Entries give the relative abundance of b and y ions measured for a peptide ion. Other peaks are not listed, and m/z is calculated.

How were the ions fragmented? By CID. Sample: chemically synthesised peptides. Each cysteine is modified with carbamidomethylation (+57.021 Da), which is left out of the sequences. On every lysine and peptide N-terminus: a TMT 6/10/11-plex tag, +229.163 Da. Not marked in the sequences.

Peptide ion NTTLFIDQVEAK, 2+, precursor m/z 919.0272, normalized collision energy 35
picco 344.213 int. 11 "b1";
picco 376.276 int. 39 "y1";
picco 445.261 int. 14 "b2";
picco 447.313 int. 45 "y2";
picco 546.308 int. 29 "b3";
picco 576.355 int. 31 "y3";
picco 646.377 int. 1 "y9^2+";
picco 659.393 int. 54 "b4";
picco 675.424 int. 18 "y4";
picco 696.900 int. 3 "y10^2+";
picco 747.424 int. 2 "y11^2+";
picco 803.482 int. 98 "y5";
picco 806.461 int. 72 "b5";
picco 1031.593 int. 36 "y7";
picco 1034.572 int. 100 "b7";
picco 1162.631 int. 20 "b8";
picco 1178.662 int. 53 "y8";
picco 1261.699 int. 21 "b9";
picco 1291.746 int. 22 "y9";
picco 1390.742 int. 28 "b10";
picco 1392.794 int. 13 "y10";
picco 1461.779 int. 13 "b11";
picco 1493.841 int. 13 "y11"

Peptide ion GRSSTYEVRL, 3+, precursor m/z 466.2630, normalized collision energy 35
picco 222.150 int. 4 "b2^2+";
picco 387.271 int. 26 "y3";
picco 441.238 int. 8 "b6^2+";
picco 505.759 int. 100 "b7^2+";
picco 516.314 int. 6 "y4";
picco 555.293 int. 8 "b8^2+";
picco 555.799 int. 6 "y9^2+";
picco 679.377 int. 6 "y5"

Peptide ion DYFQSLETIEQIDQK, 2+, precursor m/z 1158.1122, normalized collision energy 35
picco 345.197 int. 16 "b1";
picco 376.276 int. 20 "y1";
picco 504.334 int. 100 "y2";
picco 508.260 int. 22 "b2";
picco 602.343 int. 2 "y8^2+";
picco 619.361 int. 39 "y3";
picco 655.329 int. 31 "b3";
picco 666.864 int. 3 "y9^2+";
picco 732.445 int. 23 "y4";
picco 766.922 int. 1 "y11^2+";
picco 783.387 int. 62 "b4";
picco 830.951 int. 3 "y12^2+";
picco 860.504 int. 35 "y5";
picco 870.419 int. 54 "b5";
picco 904.486 int. 1 "y13^2+";
picco 983.504 int. 42 "b6";
picco 986.017 int. 6 "y14^2+";
picco 989.547 int. 75 "y6";
picco 1102.631 int. 36 "y7";
picco 1112.546 int. 99 "b7";
picco 1203.678 int. 65 "y8";
picco 1213.594 int. 38 "b8";
picco 1326.678 int. 29 "b9";
picco 1332.721 int. 50 "y9";
picco 1445.805 int. 23 "y10";
picco 1455.720 int. 41 "b10";
picco 1532.837 int. 41 "y11";
picco 1583.779 int. 27 "b11";
picco 1660.896 int. 20 "y12";
picco 1696.863 int. 18 "b12";
picco 1807.964 int. 13 "y13";
picco 1811.890 int. 79 "b13";
picco 1939.949 int. 9 "b14";
picco 1971.027 int. 13 "y14"

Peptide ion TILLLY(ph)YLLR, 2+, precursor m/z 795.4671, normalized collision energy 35
picco 288.203 int. 13 "y2";
picco 331.218 int. 33 "b1";
picco 401.287 int. 5 "y3";
picco 444.302 int. 58 "b2";
picco 517.278 int. 3 "y7^2+";
picco 557.386 int. 75 "b3";
picco 564.350 int. 15 "y4";
picco 573.820 int. 2 "y8^2+";
picco 630.362 int. 2 "y9^2+";
picco 670.470 int. 73 "b4";
picco 783.554 int. 30 "b5";
picco 807.380 int. 29 "y5";
picco 920.464 int. 54 "y6";
picco 1026.584 int. 32 "b6";
picco 1033.548 int. 100 "y7";
picco 1146.632 int. 100 "y8";
picco 1189.647 int. 28 "b7";
picco 1259.716 int. 42 "y9";
picco 1302.731 int. 39 "b8";
picco 1415.815 int. 32 "b9"